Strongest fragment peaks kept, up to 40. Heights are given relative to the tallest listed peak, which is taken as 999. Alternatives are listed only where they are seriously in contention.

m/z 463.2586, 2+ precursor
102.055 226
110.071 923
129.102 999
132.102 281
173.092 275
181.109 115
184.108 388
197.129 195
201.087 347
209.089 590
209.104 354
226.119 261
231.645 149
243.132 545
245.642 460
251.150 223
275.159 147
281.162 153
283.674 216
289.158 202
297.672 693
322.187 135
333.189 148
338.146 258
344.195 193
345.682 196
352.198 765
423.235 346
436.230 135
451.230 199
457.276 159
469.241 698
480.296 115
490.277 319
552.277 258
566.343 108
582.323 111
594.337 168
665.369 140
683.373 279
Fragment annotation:
mz,ion
110.07,Imm-H
352.20,TIH internal
469.24,y4
297.67,b5^2
243.13,y2-H2O
209.10,HA internal
201.09,AE internal
423.24,TIHA internal
132.10,y1
683.37,y6
173.09,AE-CO internal
226.12,b2-NH3
338.15,HAE internal
102.06,Imm-E
251.15,IH internal
289.16,b5-NH3^2
451.23,y4-H2O
344.20,b3
594.34,b5
457.28,b4
333.19,b6^2
665.37,b6
322.19,IHA internal
181.11,HA-CO internal
480.30,KTIH internal
582.32,y5
566.34,a5
Top hit: NKTIHAEL (0.99)
PTMs: none | Formula: C40H68N12O13 | Monoisotopic mass: 924.5029 Da | Share of listed intensity explained: 66% | Backbone bonds with an ion: 6 of 7 | Protein match: Peptidyl-prolyl cis-trans isomerase FKBP8 (FKBP8, Q14318) | Taxon: Homo sapiens | Observed mass: 924.503 Da | Stretches of unproven order: N1-K2

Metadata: Sample source (organism): Homo sapiens. Sample details: material: peripheral blood mononuclear cells; clinical group: acute myeloid leukemia; extract: HLA-bound peptides (immunoprecipitation). No protease was added before measurement. Tandem mass spectra were obtained by HCD.